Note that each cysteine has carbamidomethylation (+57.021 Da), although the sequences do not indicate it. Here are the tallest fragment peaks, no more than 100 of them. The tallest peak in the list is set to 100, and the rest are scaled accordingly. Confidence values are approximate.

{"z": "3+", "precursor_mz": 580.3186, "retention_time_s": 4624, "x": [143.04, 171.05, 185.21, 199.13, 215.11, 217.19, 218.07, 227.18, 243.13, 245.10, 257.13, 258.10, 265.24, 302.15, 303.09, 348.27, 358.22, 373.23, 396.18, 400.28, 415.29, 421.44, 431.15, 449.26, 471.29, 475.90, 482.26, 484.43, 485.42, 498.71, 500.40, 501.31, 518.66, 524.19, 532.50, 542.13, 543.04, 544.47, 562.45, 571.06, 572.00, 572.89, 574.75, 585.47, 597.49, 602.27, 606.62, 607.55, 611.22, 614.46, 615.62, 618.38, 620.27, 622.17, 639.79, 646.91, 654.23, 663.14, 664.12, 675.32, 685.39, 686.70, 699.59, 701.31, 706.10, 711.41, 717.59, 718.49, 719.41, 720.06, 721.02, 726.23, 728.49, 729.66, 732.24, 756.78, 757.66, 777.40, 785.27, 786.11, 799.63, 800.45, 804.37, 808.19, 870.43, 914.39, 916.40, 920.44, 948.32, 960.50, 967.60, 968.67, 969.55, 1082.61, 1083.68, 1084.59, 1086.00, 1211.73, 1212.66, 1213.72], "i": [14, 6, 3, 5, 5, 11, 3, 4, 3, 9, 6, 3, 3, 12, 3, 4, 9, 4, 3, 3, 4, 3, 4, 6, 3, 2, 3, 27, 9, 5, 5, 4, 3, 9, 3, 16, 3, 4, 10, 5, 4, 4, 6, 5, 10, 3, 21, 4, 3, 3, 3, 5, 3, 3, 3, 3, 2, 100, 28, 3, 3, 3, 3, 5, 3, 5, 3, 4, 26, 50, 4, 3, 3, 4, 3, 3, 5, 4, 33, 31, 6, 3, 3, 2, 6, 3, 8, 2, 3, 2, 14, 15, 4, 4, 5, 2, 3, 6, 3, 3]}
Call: GIMIIEDPAALNKPEK (prob. 99%)
Modified residues: none; Molecular formula: C77H131N19O24S; Precursor mass error: +0.3 ppm; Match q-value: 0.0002; Protein match: HMG box transcription factor BBX (BBX, Q8WY36); Peptide ends: one end was not made by the enzyme; Residues whose order the peaks leave open: G1-I2, L11-K13, P14-K16
Fragment assignments: 373.23 [y_3], 728.49 [y_6], 870.43 [y_8], 967.60 [y_9], 484.43 [y_9²⁺], 1082.61 [y_10], 542.13 [y_10²⁺], 1211.73 [y_11], 606.62 [y_11²⁺], 663.14 [y_12²⁺], 719.41 [y_13²⁺], 785.27 [y_14²⁺], 171.05 [b_2], 302.15 [b_3], 415.29 [b_4], 143.04 [a_2], 597.49 [y_11-H2O²⁺ or y_5-H2O], 1212.66 [y_11 iso1]

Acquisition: The sample is from Homo sapiens. Protease: trypsin. Instrument and fragmentation method: Orbitrap Fusion, CID. Fragments were measured at unit resolution, so match them within 0.5 m/z.